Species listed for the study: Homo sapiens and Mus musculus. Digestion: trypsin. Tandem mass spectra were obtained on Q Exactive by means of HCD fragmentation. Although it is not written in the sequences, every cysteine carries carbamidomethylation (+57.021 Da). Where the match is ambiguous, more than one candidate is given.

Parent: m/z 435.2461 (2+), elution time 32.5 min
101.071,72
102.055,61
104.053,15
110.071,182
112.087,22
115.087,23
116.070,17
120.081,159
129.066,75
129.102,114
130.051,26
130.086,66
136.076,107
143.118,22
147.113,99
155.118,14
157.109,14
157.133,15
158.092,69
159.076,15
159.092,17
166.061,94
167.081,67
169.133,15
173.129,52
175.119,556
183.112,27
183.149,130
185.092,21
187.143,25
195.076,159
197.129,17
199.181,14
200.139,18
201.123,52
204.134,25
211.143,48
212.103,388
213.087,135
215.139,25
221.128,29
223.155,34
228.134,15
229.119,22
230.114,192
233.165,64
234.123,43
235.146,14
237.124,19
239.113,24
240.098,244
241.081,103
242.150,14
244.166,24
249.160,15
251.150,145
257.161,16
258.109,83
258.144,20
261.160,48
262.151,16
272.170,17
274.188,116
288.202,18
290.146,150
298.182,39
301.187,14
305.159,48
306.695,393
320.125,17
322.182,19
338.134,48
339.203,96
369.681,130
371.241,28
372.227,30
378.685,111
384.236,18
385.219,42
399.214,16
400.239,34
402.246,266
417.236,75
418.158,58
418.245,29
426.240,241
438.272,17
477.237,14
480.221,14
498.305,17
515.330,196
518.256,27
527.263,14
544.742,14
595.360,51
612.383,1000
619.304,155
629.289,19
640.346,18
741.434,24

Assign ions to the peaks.
101.071 -> a_1, 102.055 -> Imm-E, 112.087 -> Imm-R-NH3, 157.109 -> y_1-H2O, 158.092 -> y_1-NH3, 175.119 -> y_1, 183.149 -> int PL-CO, 200.139 -> int QV-CO, 211.143 -> int PL, 228.134 -> int QV, 230.114 -> a_2, 240.098 -> b_2-H2O, 241.081 -> b_2-NH3, 242.150 -> int LQ, 257.161 -> y_2-NH3, 258.109 -> b_2, 274.188 -> y_2, 298.182 -> y_5-NH3++, 306.695 -> y_5++, 338.134 -> b_3-NH3, 339.203 -> int PLQ, 384.236 -> y_3-H2O, 385.219 -> y_3-NH3, 402.246 -> y_3, 426.240 -> precursor-H2O++, 438.272 -> int PLQV, 498.305 -> y_4-NH3, 515.330 -> y_4, 595.360 -> y_5-NH3, 612.383 -> y_5

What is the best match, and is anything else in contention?
QEPLQVR
Match probability: 99%
Alternative assignments: none close

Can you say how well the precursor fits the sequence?
The error is +1.1 ppm relative to the theoretical m/z of 435.2456.

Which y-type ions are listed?
y1, y2, y3, y4 and y5.